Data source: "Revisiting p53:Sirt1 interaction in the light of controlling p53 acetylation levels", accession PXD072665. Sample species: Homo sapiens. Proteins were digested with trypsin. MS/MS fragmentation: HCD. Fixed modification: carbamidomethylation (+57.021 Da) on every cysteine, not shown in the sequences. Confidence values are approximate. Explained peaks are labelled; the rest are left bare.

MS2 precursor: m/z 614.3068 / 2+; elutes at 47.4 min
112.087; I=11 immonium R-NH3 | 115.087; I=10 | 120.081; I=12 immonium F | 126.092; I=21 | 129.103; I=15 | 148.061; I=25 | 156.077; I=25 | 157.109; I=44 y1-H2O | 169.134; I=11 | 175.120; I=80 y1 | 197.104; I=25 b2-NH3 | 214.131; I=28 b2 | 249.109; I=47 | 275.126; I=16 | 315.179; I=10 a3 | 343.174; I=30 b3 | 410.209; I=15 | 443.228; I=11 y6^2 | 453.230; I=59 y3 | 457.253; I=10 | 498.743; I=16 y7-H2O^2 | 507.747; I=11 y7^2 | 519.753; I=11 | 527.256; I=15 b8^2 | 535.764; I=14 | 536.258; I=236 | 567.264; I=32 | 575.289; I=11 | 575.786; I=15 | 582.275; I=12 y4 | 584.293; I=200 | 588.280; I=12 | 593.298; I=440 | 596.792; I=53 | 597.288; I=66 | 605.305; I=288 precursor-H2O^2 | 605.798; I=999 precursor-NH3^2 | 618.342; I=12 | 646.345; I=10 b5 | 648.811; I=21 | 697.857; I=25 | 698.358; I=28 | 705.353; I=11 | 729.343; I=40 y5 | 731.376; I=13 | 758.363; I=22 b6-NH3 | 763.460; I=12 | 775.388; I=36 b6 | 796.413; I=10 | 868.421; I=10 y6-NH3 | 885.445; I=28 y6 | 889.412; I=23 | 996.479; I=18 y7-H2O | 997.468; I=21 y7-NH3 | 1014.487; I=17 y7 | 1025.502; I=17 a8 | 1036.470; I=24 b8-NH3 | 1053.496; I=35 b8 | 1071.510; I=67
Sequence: GRERFEMFR
Probability: 0.99
Other candidates: none
Theoretical neutral mass: 1226.5979 Da; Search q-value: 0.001; Neutral mass: 1226.599 Da; Residues whose order the peaks leave open: G1-R2, M7-F8